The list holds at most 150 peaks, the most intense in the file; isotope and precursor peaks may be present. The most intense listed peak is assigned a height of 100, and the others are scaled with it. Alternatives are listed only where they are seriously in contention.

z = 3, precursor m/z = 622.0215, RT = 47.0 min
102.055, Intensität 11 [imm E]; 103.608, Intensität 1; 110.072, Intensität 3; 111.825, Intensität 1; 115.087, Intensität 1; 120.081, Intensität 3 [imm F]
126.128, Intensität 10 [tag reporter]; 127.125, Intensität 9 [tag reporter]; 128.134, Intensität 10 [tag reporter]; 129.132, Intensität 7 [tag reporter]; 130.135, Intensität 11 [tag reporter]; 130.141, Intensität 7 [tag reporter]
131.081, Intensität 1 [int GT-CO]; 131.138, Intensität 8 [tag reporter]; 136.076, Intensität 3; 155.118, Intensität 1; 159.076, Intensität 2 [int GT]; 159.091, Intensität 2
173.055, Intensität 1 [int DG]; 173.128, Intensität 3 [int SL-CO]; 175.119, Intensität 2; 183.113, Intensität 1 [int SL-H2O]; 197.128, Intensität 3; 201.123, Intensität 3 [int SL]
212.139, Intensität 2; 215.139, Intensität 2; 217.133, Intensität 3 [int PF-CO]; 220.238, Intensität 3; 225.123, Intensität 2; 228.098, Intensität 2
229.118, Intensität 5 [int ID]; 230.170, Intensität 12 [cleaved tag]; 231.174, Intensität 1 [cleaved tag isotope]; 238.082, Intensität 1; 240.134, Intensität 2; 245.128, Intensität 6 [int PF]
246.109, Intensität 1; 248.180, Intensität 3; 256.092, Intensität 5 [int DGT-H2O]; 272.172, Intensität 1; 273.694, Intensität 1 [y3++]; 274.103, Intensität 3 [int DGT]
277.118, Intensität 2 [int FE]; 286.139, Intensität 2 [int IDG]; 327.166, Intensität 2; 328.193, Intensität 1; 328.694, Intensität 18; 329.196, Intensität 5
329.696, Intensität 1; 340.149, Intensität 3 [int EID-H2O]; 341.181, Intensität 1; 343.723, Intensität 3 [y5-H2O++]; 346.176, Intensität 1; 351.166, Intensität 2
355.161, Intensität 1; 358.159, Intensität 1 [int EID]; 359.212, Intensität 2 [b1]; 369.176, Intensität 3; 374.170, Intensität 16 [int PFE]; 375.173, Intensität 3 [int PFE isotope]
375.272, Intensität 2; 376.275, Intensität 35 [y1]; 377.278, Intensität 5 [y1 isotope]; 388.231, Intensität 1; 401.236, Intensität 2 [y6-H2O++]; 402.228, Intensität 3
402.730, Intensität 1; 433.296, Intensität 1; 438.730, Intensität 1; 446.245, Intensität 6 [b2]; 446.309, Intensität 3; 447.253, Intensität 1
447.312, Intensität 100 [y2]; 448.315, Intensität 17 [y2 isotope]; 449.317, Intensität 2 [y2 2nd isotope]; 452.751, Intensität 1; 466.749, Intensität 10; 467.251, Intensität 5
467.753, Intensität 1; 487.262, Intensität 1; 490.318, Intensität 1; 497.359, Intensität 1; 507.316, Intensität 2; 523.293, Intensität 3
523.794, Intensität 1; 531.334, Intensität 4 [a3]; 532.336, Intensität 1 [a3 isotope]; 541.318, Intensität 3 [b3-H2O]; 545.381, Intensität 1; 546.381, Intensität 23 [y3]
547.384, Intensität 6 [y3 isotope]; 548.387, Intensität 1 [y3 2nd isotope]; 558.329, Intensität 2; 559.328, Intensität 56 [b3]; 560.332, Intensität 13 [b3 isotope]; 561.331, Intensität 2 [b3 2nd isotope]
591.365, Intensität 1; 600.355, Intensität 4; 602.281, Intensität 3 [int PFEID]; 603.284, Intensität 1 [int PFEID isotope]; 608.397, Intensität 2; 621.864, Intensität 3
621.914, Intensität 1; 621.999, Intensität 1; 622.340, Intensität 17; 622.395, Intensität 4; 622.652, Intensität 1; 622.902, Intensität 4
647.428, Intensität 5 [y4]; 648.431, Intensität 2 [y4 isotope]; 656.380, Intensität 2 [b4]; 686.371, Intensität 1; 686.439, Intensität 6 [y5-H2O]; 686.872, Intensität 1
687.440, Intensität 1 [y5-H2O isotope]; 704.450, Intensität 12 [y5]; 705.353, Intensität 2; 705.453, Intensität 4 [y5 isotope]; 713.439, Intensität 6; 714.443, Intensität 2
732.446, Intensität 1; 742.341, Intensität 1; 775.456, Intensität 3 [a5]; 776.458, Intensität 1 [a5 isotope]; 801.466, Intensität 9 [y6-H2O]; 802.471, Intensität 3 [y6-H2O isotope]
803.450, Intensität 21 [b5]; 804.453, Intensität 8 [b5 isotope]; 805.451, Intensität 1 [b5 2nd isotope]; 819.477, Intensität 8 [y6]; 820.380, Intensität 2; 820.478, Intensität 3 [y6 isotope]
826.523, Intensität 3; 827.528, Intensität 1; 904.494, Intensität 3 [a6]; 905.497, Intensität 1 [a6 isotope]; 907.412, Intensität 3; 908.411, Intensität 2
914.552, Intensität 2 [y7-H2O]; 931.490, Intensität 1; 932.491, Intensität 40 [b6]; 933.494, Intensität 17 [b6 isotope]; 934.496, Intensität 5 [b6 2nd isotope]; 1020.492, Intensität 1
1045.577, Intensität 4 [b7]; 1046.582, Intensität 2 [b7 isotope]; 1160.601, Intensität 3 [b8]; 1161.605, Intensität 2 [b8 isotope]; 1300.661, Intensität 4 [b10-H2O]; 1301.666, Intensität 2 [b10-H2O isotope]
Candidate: [TMT6plex]-ESLPFEIDGTVAK[TMT6plex]
ID confidence: almost certain, 99%
Other contenders: n/a
PTMs: a TMT 6/10/11-plex tag on the N-terminus and a TMT 6/10/11-plex tag on K13
Elemental formula: C79[13C]8H140N16[15N]2O26
Monoisotopic mass: 1863.0395 Da
Share of listed intensity explained: 77%
Bond coverage: 12 of 12
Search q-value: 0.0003
Protein: DNA ligase (ligA, A0ABX6ND56)
Residues: 294-306
Organism: Oceanidesulfovibrio marinus
Stretches of unproven order: none

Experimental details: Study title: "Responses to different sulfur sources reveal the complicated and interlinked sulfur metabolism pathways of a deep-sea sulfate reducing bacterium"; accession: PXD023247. organism=Oceanidesulfovibrio marinus. Conditions of this sample: run type: fraction series; strain: CS1; material: cells. Enzyme used for proteolysis: trypsin. Instrument: Q Exactive Plus; fragmentation: HCD.